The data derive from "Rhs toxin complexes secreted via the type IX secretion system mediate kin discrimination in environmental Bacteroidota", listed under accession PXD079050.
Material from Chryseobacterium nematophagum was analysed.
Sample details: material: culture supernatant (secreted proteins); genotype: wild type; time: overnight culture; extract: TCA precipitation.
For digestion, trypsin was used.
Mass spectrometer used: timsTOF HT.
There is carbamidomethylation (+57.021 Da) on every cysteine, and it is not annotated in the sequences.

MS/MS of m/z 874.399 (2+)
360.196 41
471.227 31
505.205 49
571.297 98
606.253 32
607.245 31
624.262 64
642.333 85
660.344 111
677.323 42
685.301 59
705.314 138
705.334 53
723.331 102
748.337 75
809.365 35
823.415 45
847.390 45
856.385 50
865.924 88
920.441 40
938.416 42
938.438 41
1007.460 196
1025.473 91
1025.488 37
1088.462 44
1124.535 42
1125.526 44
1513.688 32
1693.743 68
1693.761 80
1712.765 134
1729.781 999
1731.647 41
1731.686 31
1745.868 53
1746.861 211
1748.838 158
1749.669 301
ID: FSSSNTVSDYATGAANR (90%)
Molecular formula: C72H110N22O29 | Monoisotopic mass: 1746.7809 Da | Matched intensity: 34% | Cleavages seen: 7 of 16 | Precursor neutral mass: 1746.783 Da | Specificity: one end was not made by the enzyme
Annotated peaks: 360.196 -> y3 | 471.227 -> y5-NH3 | 505.205 -> b5-H2O | 571.297 -> y6-H2O | 606.253 -> b6-H2O | 607.245 -> b6-NH3 | 624.262 -> b6 | 642.333 -> y7-H2O | 660.344 -> y7 | 705.314 -> b7-H2O | 723.331 -> b7 | 748.337 -> y15-H2O^2 | 823.415 -> y8 | 938.438 -> y9 | 1007.460 -> y10-H2O | 1025.473 -> y10 | 1088.462 -> b10 | 1124.535 -> y11 | 1513.688 -> y15